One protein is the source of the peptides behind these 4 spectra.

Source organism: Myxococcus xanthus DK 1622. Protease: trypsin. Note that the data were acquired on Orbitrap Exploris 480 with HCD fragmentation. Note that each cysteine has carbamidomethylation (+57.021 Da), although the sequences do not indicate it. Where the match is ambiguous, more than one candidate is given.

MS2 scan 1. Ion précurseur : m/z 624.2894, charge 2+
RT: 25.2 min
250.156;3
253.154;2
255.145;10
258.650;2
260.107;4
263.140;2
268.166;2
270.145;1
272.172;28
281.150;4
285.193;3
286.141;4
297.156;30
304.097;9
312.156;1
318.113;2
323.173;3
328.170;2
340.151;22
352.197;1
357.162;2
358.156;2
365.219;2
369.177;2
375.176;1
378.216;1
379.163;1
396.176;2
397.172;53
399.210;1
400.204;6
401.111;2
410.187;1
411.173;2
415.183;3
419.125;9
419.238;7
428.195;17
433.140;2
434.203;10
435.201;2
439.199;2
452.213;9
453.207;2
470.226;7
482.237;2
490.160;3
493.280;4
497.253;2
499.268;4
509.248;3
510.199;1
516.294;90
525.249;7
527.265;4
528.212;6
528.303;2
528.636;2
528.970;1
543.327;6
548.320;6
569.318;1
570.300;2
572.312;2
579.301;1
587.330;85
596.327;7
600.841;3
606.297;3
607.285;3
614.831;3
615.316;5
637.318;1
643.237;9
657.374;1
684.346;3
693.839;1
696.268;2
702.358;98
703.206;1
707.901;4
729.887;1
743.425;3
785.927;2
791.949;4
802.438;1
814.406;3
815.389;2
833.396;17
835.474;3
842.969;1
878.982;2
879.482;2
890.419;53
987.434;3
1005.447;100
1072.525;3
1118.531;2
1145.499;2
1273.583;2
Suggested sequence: ELDGMDAPFPR
Confidence in the match: 99%
Peak identities:
  255.145 y2-NH3
  272.172 y2
  286.141 internal-LDG
  304.097 internal-DGM
  318.113 internal-MDA
  340.151 b3-H2O
  397.172 b4-H2O
  415.183 b4
  419.125 internal-DGMD
  419.238 y3
  499.268 y4-NH3
  516.294 y4
  528.212 b5-H2O
  570.300 y5-NH3
  587.330 y5
  643.237 b6-H2O
  684.346 y6-H2O
  702.358 y6
  815.389 y7-H2O
  833.396 y7
  890.419 y8
  987.434 y9-H2O
  1005.447 y9
  1118.531 y10

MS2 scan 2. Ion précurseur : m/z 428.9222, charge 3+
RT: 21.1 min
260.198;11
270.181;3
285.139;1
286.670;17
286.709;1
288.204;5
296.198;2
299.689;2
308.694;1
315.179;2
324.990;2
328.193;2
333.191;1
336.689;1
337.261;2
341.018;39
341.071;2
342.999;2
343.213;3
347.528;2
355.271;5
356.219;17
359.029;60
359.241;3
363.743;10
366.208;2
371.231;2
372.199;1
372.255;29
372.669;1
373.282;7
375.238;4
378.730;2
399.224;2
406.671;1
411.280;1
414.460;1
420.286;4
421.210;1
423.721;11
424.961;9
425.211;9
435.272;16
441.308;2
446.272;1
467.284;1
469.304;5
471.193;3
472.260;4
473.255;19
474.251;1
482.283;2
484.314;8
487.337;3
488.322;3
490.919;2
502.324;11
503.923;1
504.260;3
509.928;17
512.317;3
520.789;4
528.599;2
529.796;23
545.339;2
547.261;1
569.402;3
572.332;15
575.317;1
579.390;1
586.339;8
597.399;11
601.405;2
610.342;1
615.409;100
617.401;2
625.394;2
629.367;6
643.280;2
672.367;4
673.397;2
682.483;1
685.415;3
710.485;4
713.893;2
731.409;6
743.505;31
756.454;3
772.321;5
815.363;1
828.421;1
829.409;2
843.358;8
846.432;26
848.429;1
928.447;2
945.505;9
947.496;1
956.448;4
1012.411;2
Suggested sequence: ILLVDDEKIAR
Confidence in the match: 99%
Peak identities:
  299.689 y5-H2O++
  308.694 y5++
  359.241 y3
  366.208 y6++
  423.721 y7++
  473.255 y8++
  487.337 y4
  520.789 y9-H2O++
  529.796 y9++
  586.339 y10++
  731.409 y6
  828.421 y7-H2O
  829.409 y7-NH3
  846.432 y7
  945.505 y8
Likely co-fragmented peptide: WGGRENEEAIHFLR [z=4] - y2 288.204, y3 435.272, y4 572.332, y5 685.415, y6 756.454

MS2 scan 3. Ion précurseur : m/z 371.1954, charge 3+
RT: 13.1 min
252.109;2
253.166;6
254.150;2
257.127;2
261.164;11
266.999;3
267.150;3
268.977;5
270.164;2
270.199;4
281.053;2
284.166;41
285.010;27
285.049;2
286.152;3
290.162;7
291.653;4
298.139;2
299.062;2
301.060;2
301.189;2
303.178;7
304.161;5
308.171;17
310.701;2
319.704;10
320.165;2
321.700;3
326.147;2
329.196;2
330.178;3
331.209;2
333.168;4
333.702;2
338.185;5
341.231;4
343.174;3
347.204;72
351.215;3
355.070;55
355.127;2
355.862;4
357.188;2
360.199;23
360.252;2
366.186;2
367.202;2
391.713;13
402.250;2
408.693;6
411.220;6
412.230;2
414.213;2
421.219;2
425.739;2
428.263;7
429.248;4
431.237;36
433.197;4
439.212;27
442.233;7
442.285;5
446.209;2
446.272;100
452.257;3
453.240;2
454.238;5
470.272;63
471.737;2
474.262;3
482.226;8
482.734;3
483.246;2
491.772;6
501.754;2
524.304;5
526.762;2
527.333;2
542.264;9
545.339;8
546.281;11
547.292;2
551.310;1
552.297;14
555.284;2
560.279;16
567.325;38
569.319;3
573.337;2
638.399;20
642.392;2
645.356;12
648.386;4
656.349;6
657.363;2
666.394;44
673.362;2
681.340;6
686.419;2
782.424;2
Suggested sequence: HVAMLEAGQR
Confidence in the match: 99%
Peak identities:
  286.152 y2-NH3
  290.162 b3-H2O
  303.178 y2
  308.171 b3
  343.174 y3-NH3
  360.199 y3
  411.220 a4
  414.213 y4-NH3
  431.237 y4
  439.212 b4
  524.304 a5
  542.264 y5-H2O
  552.297 b5
  560.279 y5
  673.362 y6
  681.340 b6
Likely co-fragmented peptide: LRAEPVVTAR [z=3] - b3 341.231, y3 347.204, y4 446.272, b4 470.272, y5 545.339, b5 567.325, y6 642.392, b6 666.394

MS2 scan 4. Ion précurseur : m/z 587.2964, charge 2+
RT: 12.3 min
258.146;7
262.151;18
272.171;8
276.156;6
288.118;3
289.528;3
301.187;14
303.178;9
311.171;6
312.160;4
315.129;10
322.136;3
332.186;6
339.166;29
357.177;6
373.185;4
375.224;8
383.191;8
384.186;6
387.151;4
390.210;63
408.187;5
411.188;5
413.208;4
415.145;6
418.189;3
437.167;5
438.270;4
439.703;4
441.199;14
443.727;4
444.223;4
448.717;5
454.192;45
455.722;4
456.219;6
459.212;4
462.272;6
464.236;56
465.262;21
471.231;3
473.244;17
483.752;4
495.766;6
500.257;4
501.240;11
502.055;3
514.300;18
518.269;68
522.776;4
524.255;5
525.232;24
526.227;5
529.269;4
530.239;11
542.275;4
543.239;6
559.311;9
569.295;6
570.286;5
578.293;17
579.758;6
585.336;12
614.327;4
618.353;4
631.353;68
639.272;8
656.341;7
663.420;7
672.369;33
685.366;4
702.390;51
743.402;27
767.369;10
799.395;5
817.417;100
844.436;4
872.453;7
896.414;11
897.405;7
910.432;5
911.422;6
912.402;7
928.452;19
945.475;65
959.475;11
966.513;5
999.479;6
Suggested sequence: EVQDALQSQR
Confidence in the match: 99%
Peak identities:
  303.178 y2
  315.129 internal-QDA
  339.166 b3-H2O
  357.177 b3
  373.185 y3-NH3
  390.210 y3
  454.192 b4-H2O
  464.236 y8-H2O++
  473.244 y8++
  500.257 y4-H2O
  501.240 y4-NH3
  518.269 y4
  522.776 y9++
  525.232 b5-H2O
  543.239 b5
  578.293 prec-H2O++
  614.327 y5-NH3
  631.353 y5
  685.366 y6-NH3
  702.390 y6
  817.417 y7
  928.452 y8-NH3
  945.475 y8
  999.479 b9
Likely co-fragmented peptide: ESSEASAPLER [z=2] - y4 514.300, y5 585.336, y6 672.369, y7 743.402, y8 872.453, y9 959.475

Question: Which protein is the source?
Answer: diguanylate cyclase (MXAN_4463, Q1D3Y9).

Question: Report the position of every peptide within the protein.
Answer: ILLVDDEKIAR (4-14), HVAMLEAGQR (132-141), ELDGMDAPFPR (211-221), EVQDALQSQR (298-307).

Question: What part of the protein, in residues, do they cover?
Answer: 9% of the sequence (42 out of 457 residues).